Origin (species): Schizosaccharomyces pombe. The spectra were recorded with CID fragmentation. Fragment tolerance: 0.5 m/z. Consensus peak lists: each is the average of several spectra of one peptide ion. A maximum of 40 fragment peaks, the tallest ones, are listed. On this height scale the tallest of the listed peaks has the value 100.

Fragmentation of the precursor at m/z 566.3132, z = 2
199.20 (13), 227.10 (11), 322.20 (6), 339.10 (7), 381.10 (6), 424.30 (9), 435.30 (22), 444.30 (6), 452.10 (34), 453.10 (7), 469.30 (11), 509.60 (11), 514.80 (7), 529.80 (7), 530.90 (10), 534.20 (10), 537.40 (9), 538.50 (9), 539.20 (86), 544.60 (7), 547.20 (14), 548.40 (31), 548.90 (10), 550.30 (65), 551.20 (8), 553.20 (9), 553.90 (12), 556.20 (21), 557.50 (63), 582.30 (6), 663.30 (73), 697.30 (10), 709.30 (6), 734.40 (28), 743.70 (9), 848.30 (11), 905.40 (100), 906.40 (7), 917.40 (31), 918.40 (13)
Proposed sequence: LLGNAIDLM[+15.9949]R (prob. 0.99)
Formula: C48H86N14O15S
Theoretical neutral mass: 1130.6118 Da
Share of listed intensity explained: 56%
Cleavages seen: 8 of 9
Source protein: cAMP-dependent protein kinase regulatory subunit (cgs1, P36600)
Stretches of unproven order: M9-R10
Peak assignments: 905.40 = y8 | 663.30 = y5 | 550.30 = y4 | 557.50 = prec-H2O²⁺ | 734.40 = y6 | 435.30 = y3 | 199.20 = a2 | 509.60 = y9²⁺ | 848.30 = y7 | 469.30 = b5 | 227.10 = b2 | 697.30 = b7 | 551.20 = y4+i | 906.40 = y8+i | 582.30 = b6 | 381.10 = b4-NH3 | 444.30 = y8-H2O²⁺ | 322.20 = y2